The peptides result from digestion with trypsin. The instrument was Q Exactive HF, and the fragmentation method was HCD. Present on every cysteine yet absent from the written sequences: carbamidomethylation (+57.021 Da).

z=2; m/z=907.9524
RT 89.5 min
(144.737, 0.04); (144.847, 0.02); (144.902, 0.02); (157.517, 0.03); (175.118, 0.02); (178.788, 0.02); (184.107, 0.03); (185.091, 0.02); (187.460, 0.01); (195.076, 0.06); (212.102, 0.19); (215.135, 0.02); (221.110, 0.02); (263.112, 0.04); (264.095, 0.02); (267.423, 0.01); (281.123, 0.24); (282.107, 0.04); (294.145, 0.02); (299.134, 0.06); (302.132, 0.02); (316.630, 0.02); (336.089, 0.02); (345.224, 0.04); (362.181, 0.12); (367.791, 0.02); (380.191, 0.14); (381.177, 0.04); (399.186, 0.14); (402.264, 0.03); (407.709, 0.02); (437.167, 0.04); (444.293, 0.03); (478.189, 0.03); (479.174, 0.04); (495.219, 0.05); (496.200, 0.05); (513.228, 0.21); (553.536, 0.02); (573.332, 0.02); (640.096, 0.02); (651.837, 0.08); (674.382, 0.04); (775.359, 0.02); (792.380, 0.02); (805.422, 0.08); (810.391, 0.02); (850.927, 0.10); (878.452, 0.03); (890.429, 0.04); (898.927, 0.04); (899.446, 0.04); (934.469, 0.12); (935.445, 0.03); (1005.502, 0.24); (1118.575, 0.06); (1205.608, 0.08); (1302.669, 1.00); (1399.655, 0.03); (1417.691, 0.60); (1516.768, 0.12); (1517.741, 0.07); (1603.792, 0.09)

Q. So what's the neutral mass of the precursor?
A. 1813.890 Da = 2 × (m/z − 1.00728).

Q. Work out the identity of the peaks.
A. 175.118 is y1+ +R, 345.224 is y3+ +AV, 444.293 is y4+ +V, 573.332 is y5+ +E, 674.382 is y6+ +T, 805.422 is y7+ +M, 934.469 is y8+ +E, 1005.502 is y9+ +A, 1118.575 is y10+ +L, 1205.608 is y11+ +S, 1302.669 is y12+ +P, 651.837 is y12++, 1417.691 is y13+ +D, 1516.768 is y14+ +V, 1603.792 is y15+ +S, 850.927 is y16++ +P, 212.102 is b2+ +NP, 299.134 is b3+ +S, 513.228 is b5+ +VD, 810.391 is b8+ +PSL, 195.076 is b2-NH3+, 281.123 is b3-H2O+, 282.107 is b3-NH3+, 380.191 is b4-H2O+, 381.177 is b4-NH3+, 495.219 is b5-H2O+, 496.200 is b5-NH3+, 792.380 is b8-H2O+, 184.107 is a2+, 899.446 is precursor-NH3++, 185.091 is internal PS, 302.132 is internal SVD, 399.186 is internal PSVD

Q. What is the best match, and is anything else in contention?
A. NPSVDPSLAEMTEVAVR - confident, 99%